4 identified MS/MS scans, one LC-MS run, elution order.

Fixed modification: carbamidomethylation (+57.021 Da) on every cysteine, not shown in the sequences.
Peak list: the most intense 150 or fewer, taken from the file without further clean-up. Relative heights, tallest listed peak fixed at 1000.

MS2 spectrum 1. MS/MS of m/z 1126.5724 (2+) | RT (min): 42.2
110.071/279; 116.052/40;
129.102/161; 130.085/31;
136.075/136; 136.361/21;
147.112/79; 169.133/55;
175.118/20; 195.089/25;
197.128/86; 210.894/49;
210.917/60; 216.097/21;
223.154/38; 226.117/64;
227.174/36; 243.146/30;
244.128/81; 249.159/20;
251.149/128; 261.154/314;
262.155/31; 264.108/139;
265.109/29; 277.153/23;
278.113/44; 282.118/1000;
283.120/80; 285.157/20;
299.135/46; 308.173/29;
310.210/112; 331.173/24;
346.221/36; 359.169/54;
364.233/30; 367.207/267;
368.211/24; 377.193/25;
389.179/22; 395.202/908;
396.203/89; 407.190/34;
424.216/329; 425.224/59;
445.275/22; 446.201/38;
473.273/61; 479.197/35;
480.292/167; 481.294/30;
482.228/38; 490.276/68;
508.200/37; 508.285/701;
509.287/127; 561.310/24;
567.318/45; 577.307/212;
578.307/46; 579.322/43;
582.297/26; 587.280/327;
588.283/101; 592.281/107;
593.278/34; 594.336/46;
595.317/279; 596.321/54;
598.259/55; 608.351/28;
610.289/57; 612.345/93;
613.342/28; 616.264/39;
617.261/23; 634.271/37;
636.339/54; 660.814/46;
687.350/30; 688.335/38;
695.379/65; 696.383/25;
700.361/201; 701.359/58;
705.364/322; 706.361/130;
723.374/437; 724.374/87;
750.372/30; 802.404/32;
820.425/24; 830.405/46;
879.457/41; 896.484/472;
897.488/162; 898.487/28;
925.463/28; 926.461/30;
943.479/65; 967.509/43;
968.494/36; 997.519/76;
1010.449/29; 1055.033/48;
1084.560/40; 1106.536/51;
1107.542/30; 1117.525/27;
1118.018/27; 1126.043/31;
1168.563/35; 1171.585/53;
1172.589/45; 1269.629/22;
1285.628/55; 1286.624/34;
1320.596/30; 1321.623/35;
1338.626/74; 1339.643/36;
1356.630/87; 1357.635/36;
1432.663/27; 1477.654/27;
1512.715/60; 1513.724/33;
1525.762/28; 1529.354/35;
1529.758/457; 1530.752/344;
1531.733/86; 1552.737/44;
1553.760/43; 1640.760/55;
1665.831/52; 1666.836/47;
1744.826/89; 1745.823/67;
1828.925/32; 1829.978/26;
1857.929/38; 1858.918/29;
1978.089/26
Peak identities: immonium H 110.071, y(1)-H2O 129.102, y(1)-NH3 130.085, immonium Y 136.075, y(1) 147.112, internal PV-CO 169.133, internal GH 195.089, internal PV 197.128, internal SQ 216.097, internal HL-CO 223.154, internal QP 226.117, internal LL 227.174, y(2)-H2O 243.146, y(2)-NH3 244.128, internal LY-CO 249.159, internal HL 251.149, y(2) 261.154, y(2) isotope 262.155, b(3)-H2O 264.108, b(3)-H2O isotope 265.109, internal LY 277.153, internal YN 278.113, b(3) 282.118, b(3) isotope 283.120, internal GHL 308.173, internal PVL 310.210, internal PFN 359.169, internal HLL 364.233, a(4) 367.207, a(4) isotope 368.211, b(4)-H2O 377.193, b(4) 395.202, b(4) isotope 396.203, y(3)-NH3 407.190, y(3) 424.216, internal PFNS 446.201, internal PVLY 473.273, a(5) 480.292, a(5) isotope 481.294, b(5)-H2O 490.276, b(5) 508.285, b(5) isotope 509.287, a(6) 567.318, b(6)-H2O 577.307, b(6)-H2O isotope 578.307, y(4) 587.280, y(4) isotope 588.283, b(6) 595.317, b(6) isotope 596.321, internal PVLYY 636.339, a(7) 695.379, a(7) isotope 696.383, y(5) 700.361, y(5) isotope 701.359, b(7)-H2O 705.364, b(7)-H2O isotope 706.361, b(7) 723.374, b(7) isotope 724.374, b(8) 820.425, y(7)-NH3 879.457, y(7) 896.484, y(7) isotope 897.488, y(7) 2nd isotope 898.487, y(8) 997.519, y(9) 1084.560, b(11) 1168.563, y(10) 1171.585, y(10) isotope 1172.589, y(11) 1285.628, y(11) isotope 1286.624, b(13)-H2O 1338.626, y(13)-NH3 1512.715, y(13)-NH3 isotope 1513.724, y(13) 1529.758, y(13) isotope 1530.752, y(15) 1744.826, y(15) isotope 1745.823, b(17) 1828.925, y(16) 1857.929, y(16) isotope 1858.918
Best candidate: SGHLLSQPFNSSTPVLYYNK (99%)
PTMs: none
Calculated mass: 2251.1273 Da
Precursor neutral mass: 2251.130 Da
Order not fixed by the main ion series: S1-H3, P14-V15

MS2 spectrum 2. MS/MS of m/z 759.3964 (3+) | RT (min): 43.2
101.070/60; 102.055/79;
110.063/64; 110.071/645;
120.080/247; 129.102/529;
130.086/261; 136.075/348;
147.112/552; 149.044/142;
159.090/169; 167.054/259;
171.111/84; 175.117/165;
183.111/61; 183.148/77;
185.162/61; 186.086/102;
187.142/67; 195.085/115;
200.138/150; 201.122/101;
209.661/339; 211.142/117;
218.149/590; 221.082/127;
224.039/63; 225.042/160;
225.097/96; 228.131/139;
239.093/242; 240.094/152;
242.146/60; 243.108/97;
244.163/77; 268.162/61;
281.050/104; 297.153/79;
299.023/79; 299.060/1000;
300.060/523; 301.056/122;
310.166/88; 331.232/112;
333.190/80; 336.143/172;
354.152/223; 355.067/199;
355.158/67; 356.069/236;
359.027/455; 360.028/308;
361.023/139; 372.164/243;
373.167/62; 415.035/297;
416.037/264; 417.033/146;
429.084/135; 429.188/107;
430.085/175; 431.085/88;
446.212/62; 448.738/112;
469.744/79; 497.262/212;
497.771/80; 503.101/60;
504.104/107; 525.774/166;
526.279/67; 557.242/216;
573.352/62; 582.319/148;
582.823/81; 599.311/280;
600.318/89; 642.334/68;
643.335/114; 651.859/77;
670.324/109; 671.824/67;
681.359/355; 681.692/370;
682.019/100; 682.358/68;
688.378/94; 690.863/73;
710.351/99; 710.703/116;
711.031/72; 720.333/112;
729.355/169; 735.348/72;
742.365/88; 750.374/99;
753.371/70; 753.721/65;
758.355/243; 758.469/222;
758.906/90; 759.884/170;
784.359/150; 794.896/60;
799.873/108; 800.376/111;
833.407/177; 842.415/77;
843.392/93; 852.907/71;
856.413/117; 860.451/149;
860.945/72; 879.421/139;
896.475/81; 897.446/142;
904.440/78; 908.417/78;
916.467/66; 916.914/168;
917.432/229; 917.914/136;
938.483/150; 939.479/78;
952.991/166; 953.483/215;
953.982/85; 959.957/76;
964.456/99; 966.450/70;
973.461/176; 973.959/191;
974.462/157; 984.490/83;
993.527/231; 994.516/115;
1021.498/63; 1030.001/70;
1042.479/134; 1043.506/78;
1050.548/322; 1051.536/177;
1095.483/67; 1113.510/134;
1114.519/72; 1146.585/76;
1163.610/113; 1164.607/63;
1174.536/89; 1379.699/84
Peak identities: immonium Q 101.070, immonium E 102.055, immonium H 110.071, immonium F 120.080, y(1)-H2O 129.102, y(1)-NH3 130.086, y(1) 147.112, y(2)-H2O 200.138, y(2)-NH3 201.122, y(2) 218.149, internal LGP 268.162, y(3) 331.232, b(3)-H2O 354.152, b(3)-H2O isotope 355.158, b(3) 372.164, b(3) isotope 373.167, b(4) 429.188, y(8)++ 448.738, y(9)++ 497.262, y(10)++ 525.774, y(10)++ isotope 526.279, b(5) 557.242, y(5) 573.352, y(11)++ 582.319, y(11)++ isotope 582.823, b(6) 670.324, y(13)-H2O++ 681.359, y(6) 688.378, b(14)-H2O++ 750.374, prec-H2O+++ 753.371, prec-NH3+++ 753.721, b(7) 784.359, b(15)++ 794.896, b(16)-H2O++ 843.392, y(16)++ 860.451, b(8)-H2O 879.421, y(8) 896.475, b(8) 897.446, b(17)-NH3++ 908.417, b(17)++ 916.914, y(18)++ 952.991, b(18)-H2O++ 964.456, b(9)-H2O 966.450, b(18)++ 973.461, b(18)++ isotope 973.959, b(18)++ 2nd isotope 974.462, b(9) 984.490, y(9) 993.527, b(19)-NH3++ 1021.498, b(19)++ 1030.001, y(10) 1050.548, b(10) 1113.510, b(10) isotope 1114.519, y(11)-NH3 1146.585, y(11) 1163.610, y(11) isotope 1164.607, y(13) 1379.699
Best candidate: FSHGQINLSELGPHADELLAK (99%)
PTMs: none
Calculated mass: 2275.1597 Da
Precursor neutral mass: 2275.167 Da
Order not fixed by the main ion series: F1-H3, H14-A15

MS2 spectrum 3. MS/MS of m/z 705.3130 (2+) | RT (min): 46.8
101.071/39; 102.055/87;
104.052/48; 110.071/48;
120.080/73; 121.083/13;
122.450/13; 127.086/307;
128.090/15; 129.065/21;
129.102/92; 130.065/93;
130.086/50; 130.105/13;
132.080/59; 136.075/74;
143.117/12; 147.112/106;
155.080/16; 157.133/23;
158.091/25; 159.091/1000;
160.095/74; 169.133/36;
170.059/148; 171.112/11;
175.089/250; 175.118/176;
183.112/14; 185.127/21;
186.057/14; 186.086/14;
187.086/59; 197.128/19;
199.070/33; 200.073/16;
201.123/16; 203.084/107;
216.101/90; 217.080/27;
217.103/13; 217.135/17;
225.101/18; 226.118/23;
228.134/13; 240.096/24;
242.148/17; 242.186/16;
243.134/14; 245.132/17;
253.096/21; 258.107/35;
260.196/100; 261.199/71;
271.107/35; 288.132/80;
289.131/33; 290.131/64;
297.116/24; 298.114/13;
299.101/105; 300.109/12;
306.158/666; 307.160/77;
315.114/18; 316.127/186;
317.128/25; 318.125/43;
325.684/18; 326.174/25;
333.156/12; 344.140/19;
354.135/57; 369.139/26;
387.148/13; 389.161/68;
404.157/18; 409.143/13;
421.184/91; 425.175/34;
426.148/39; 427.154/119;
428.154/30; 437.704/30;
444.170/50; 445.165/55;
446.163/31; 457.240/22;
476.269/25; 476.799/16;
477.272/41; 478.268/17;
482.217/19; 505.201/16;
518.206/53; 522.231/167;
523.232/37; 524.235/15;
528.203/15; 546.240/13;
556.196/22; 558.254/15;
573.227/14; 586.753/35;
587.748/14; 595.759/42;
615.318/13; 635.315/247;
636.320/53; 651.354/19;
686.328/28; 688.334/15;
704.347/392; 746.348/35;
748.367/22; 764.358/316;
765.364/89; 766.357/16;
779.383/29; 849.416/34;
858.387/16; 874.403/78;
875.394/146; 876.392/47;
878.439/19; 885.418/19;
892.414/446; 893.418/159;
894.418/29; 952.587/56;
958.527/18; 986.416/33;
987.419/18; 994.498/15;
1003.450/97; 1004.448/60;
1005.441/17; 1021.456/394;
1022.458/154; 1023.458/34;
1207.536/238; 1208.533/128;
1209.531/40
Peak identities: immonium Q 101.071, immonium E 102.055, immonium M 104.052, y(1)-NH3 158.091, immonium W 159.091, immonium W isotope 160.095, a(2) 175.089, y(1) 175.118, internal TD-H2O 199.070, b(2) 203.084, internal TD 217.080, internal EQ-H2O 240.096, internal EL 243.134, internal EQ 258.107, internal WE-CO 288.132, y(2)-NH3 289.131, internal MW-CO 290.131, y(2) 306.158, y(2) isotope 307.160, internal WE 316.127, internal WE isotope 317.128, internal MW 318.125, internal EQE-H2O 369.139, internal EQE 387.148, b(3) 389.161, y(3)-NH3 404.157, y(3) 421.184, y(7)-H2O++ 437.704, y(4)-NH3 505.201, b(4) 518.206, y(4) 522.231, y(4) isotope 523.232, y(4) 2nd isotope 524.235, internal WEQE 573.227, y(9)-NH3++ 595.759, y(5) 635.315, y(5) isotope 636.320, y(6)-H2O 746.348, y(6) 764.358, y(6) isotope 765.364, y(7)-H2O 874.403, y(7)-NH3 875.394, y(7)-NH3 isotope 876.392, y(7) 892.414, y(7) isotope 893.418, y(7) 2nd isotope 894.418, y(8)-H2O 1003.450, y(8)-H2O isotope 1004.448, y(8) 1021.456, y(8) isotope 1022.458, y(8) 2nd isotope 1023.458, y(9) 1207.536, y(9) isotope 1208.533, y(9) 2nd isotope 1209.531
Best candidate: AMWEQELTDMR (99%)
PTMs: none
Calculated mass: 1408.6115 Da
Precursor neutral mass: 1408.611 Da
Order not fixed by the main ion series: A1-M2

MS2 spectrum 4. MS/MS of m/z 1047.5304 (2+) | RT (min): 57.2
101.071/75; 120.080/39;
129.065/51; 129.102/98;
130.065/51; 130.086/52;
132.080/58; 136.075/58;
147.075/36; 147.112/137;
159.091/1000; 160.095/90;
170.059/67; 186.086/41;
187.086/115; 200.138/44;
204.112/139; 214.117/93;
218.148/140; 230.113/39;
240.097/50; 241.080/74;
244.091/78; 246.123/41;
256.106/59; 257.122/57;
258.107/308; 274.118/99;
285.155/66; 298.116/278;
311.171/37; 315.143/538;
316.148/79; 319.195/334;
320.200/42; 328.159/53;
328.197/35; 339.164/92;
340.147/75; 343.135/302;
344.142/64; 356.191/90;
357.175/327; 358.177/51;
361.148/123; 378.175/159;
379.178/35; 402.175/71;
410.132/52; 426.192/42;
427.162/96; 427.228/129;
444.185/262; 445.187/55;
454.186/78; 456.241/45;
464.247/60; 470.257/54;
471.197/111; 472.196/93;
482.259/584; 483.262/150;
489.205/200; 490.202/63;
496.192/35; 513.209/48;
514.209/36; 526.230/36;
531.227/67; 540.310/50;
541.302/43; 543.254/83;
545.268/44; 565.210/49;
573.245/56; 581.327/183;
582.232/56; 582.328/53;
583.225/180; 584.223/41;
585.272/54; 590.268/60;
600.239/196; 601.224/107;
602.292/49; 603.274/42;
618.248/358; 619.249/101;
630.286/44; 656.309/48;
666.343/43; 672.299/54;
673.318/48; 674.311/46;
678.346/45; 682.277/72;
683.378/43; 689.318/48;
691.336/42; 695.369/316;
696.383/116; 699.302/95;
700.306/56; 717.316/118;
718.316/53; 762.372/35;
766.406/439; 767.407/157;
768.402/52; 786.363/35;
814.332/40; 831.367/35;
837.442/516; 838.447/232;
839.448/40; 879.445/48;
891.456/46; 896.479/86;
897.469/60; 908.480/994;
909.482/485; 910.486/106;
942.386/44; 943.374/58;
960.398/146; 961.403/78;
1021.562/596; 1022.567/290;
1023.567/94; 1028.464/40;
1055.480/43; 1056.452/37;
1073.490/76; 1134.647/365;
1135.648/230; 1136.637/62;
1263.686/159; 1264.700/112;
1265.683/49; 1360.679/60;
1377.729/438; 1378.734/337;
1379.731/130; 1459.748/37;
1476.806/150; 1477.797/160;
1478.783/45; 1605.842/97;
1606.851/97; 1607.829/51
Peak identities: immonium Q 101.071, y(1)-H2O 129.102, y(1)-NH3 130.086, immonium Y 136.075, a(2) 147.075, y(1) 147.112, immonium W 159.091, immonium W isotope 160.095, internal AN 186.086, y(2)-H2O 200.138, internal VN 214.117, y(2) 218.148, internal QE-CO 230.113, internal QE-H2O 240.097, internal NE 244.091, internal SW-CO 246.123, internal SW-H2O 256.106, internal AAN 257.122, internal QE 258.107, internal SW 274.118, internal ANV 285.155, internal WQ 315.143, internal WQ isotope 316.148, y(3) 319.195, y(3) isotope 320.200, internal AAAN 328.159, internal QEV-H2O 339.164, b(3)-H2O 343.135, b(3)-H2O isotope 344.142, internal AANV 356.191, internal QEV 357.175, internal QEV isotope 358.177, b(3) 361.148, internal SWQ 402.175, internal WQE 444.185, internal WQE isotope 445.187, internal VNEL 456.241, y(4)-H2O 464.247, internal NELI 470.257, b(4)-H2O 471.197, y(4) 482.259, y(4) isotope 483.262, b(4) 489.205, internal WQEV 543.254, y(5) 581.327, y(5) isotope 582.328, b(5)-H2O 600.239, b(5)-NH3 601.224, b(5) 618.248, b(5) isotope 619.249, y(6)-NH3 678.346, a(6) 689.318, y(6) 695.369, b(6)-H2O 699.302, b(6)-H2O isotope 700.306, b(6) 717.316, b(6) isotope 718.316, y(7) 766.406, y(7) isotope 767.407, b(7)-NH3 814.332, y(8) 837.442, y(8) isotope 838.447, y(8) 2nd isotope 839.448, y(9)-NH3 891.456, y(9) 908.480, y(9) isotope 909.482, y(9) 2nd isotope 910.486, b(8)-H2O 942.386, b(8)-NH3 943.374, b(8) 960.398, b(8) isotope 961.403, y(10) 1021.562, y(10) isotope 1022.567, y(10) 2nd isotope 1023.567, b(9)-H2O 1055.480, b(9)-NH3 1056.452, b(9) 1073.490, y(11) 1134.647, y(11) isotope 1135.648, y(12) 1263.686, y(12) isotope 1264.700, y(13) 1377.729, y(13) isotope 1378.734, y(13) 2nd isotope 1379.731, y(14) 1476.806, y(14) isotope 1477.797, y(15) 1605.842, y(15) isotope 1606.851
Best candidate: SSWQEVNELIAAANVYTAK (99%)
PTMs: none
Calculated mass: 2093.0429 Da
Precursor neutral mass: 2093.046 Da
Order not fixed by the main ion series: S1-W3

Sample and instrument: Protease for the digest: trypsin. Instrument for these spectra: Q Exactive HF-X.